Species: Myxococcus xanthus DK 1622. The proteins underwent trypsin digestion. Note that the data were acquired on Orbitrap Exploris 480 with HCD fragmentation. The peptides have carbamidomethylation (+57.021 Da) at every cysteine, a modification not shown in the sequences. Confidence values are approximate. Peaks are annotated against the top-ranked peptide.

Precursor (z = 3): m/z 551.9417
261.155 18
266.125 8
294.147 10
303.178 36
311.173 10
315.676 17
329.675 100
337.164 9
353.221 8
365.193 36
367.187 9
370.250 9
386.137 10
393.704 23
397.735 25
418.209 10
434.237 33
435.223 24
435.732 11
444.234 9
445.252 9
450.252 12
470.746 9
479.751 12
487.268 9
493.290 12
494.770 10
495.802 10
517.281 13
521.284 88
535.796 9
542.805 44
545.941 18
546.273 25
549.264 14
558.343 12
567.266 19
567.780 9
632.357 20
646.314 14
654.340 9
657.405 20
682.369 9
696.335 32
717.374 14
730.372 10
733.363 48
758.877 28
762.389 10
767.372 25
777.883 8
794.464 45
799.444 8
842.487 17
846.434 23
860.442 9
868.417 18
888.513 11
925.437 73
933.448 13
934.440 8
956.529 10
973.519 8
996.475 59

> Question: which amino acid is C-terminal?
Arginine, R.

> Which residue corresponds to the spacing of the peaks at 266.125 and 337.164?
Gap of 71.039 observed, consistent with residue mass 71.037 for alanine (A).

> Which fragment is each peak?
{"329.675": "b7^2", "521.284": "b6", "925.437": "y9", "996.475": "y10", "365.193": "b8^2", "434.237": "y4", "696.335": "y6", "758.877": "y16^2", "767.372": "y7", "546.273": "parent-NH3^3", "435.223": "b10-H2O^2", "393.704": "b9^2", "567.266": "y11^2", "868.417": "y8", "545.941": "parent-H2O^3", "549.264": "y5", "493.290": "a6", "479.751": "b11^2", "450.252": "b5", "730.372": "y15^2", "444.234": "b10^2", "470.746": "b11-H2O^2", "337.164": "b4", "266.125": "b3"}

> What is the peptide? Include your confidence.
HGAALAHAGTAFDSATR
Probability correct: 99%
Other candidates: -
Probably co-isolated: NPVHVLQAAR/2 at m/z 552.82, with b3 311.173, y4 445.252, y6 657.405, y7 794.464